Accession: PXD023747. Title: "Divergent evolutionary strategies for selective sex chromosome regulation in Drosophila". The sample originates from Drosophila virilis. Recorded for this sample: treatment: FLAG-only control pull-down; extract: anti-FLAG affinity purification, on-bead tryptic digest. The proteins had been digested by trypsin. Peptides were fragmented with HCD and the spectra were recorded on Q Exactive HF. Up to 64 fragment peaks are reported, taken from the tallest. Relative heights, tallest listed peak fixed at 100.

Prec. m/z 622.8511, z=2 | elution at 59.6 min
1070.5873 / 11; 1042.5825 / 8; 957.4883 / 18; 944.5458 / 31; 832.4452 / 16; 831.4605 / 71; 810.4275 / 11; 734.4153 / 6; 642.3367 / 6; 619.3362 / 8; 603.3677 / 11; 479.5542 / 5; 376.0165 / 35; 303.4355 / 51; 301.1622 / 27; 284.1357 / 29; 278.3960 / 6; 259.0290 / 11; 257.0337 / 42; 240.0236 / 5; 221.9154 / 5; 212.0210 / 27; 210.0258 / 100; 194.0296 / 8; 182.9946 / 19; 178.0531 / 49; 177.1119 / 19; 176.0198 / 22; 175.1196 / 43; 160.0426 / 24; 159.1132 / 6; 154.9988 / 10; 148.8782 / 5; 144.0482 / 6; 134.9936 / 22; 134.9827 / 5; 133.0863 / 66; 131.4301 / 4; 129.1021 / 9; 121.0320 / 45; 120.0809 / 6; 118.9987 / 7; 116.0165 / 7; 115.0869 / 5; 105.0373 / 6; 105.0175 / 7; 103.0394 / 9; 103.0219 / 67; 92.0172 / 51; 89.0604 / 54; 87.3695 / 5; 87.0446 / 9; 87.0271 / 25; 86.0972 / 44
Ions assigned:
175.1196  y1
603.3677  y5
734.4153  y6
831.4605  y7
944.5458  y8
301.1622  b3
642.3367  b6
810.4275  b8
957.4883  b9
1070.5873  b10
284.1357  b3-NH3
86.0972  imm. L/I
120.0809  imm. F
Matches:
1. SGRLPMPAFLR (prob. 0.99)
Modified residues: none; Theoretical neutral mass: 1243.6859 Da; Mass error: +1.4 ppm; Intensity explained: 26%; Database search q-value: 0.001; Neutral mass: 1243.688 Da; Stretches of unproven order: S1-R3, P7-A8